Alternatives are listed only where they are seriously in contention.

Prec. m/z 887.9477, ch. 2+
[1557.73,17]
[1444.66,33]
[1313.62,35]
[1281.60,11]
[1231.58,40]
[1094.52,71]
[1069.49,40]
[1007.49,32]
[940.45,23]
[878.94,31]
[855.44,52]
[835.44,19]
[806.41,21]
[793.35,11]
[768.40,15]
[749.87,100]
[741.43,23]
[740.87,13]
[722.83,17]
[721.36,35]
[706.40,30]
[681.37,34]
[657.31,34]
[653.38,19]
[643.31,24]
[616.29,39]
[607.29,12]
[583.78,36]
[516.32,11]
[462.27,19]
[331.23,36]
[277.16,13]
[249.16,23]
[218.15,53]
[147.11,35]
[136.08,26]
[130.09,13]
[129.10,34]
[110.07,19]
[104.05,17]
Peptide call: YLGPLHSGDEPFMLAK
Probability: 99%
Mods: none | Monoisotopic mass: 1773.8760 Da | Observed mass: 1773.881 Da | Order not shown by the fragments: P4-L5, G8-D9
Fragment annotation:
y1	147.11
y2	218.15
y3	331.23
y4	462.27
y6	706.40
y7	835.44
y9	1007.49
y10	1094.52
y11	1231.58
y11++	616.29
y13++	721.36
y14++	749.87
y15++	806.41
b2	277.16
b6	681.37
b7	768.40
b9	940.45
b10	1069.49
b11++	583.78
b12	1313.62
b12++	657.31
b13	1444.66
b13++	722.83
y1-H2O	129.10
y1-NH3	130.09
y11-H2O++	607.29
y14-H2O++	740.87
a2	249.16
a6	653.38
parent-H2O++	878.94
imm(M)	104.05
imm(H)	110.07
imm(Y)	136.08

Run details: Sampled organism(s): Akkermansia muciniphila ATCC BAA-835. Experimental condition: strain: MucT (ATCC BAA-835); material: cells; medium: basal medium; treatment: vehicle control; time: 12 h. Digestion of the proteins employed trypsin. Spectra from Orbitrap Exploris 480, fragmentation method HCD.